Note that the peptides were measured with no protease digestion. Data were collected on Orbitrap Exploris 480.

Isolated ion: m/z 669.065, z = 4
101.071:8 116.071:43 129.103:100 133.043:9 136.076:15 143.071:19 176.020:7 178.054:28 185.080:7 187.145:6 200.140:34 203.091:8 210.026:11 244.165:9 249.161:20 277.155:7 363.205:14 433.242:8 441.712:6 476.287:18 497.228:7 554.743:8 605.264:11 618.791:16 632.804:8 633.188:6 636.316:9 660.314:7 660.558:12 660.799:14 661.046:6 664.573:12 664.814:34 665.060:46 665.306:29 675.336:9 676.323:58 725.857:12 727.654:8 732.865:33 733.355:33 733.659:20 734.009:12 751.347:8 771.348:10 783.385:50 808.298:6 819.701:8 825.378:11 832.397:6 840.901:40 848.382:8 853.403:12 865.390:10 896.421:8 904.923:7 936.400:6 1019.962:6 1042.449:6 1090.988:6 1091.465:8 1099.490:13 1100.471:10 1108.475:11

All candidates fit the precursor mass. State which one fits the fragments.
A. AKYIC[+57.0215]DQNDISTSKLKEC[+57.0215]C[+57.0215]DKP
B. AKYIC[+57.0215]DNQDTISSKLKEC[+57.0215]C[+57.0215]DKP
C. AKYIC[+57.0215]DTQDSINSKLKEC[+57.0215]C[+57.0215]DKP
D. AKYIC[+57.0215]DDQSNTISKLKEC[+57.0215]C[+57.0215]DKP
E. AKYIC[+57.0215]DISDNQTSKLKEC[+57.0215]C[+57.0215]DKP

Candidate B, AKYIC[+57.0215]DNQDTISSKLKEC[+57.0215]C[+57.0215]DKP.

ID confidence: very high
Matched peaks: y11++ 676.32, y13++ 783.39, prec-NH3++++ isotope 665.06, y1 116.07, y14++ 840.90, prec-NH3++++ 664.81, b2 200.14, y12++ 732.87, prec-NH3++++ 2nd isotope 665.31, internal YI-CO 249.16, b4 476.29, immonium Y 136.08, b3 363.21, y18++ 1099.49, b21+++ 853.40, prec-H2O++++ 664.57, b9 1108.48, b10++ 605.26, y20+++ 825.38, b7 865.39, b5 636.32, immonium C(cam) 133.04, y2 244.17, b9-NH3 1091.47, b9++ 554.74, y10++ 632.80, b6 751.35, y15-NH3++ 896.42, immonium Q 101.07, internal YI 277.16, y15++ 904.92, b8++ 497.23, y14-NH3++ 832.40, y7 936.40, y6 808.30